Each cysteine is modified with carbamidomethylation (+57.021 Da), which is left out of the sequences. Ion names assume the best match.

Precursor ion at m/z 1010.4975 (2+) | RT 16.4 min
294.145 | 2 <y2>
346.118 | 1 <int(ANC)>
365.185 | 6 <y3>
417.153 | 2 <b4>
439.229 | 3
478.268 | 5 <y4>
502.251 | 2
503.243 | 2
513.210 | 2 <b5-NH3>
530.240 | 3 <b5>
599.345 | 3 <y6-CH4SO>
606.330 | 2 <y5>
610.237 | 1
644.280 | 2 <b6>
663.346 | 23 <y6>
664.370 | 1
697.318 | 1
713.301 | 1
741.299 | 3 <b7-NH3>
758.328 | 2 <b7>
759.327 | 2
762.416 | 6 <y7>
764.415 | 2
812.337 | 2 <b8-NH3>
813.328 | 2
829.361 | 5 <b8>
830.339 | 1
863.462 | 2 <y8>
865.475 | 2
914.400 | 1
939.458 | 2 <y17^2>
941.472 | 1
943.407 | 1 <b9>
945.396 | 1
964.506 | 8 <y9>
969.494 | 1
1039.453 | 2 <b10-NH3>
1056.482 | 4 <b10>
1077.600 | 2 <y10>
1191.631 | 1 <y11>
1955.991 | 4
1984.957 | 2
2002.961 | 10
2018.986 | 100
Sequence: AANCLNNANITTVGQLAM(+15.99)K
How sure: secure
Mods: oxidation on M18; Chemical formula: C82H142N26O29S2; Intensity explained: 40%; Bonds covered: 15 of 18; Species: Akkermansia muciniphila; Observed mass: 2018.980 Da; Order not fixed by the main ion series: N3-C4, M18-K19

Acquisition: Taxon: Akkermansia muciniphila ATCC BAA-835. Conditions of this sample: strain: ATCC BAA-835; treatment: monoculture; medium: BHI base medium; material: cell pellet; time: 24 h. Proteolytic enzyme: trypsin. Data acquired on timsTOF Pro.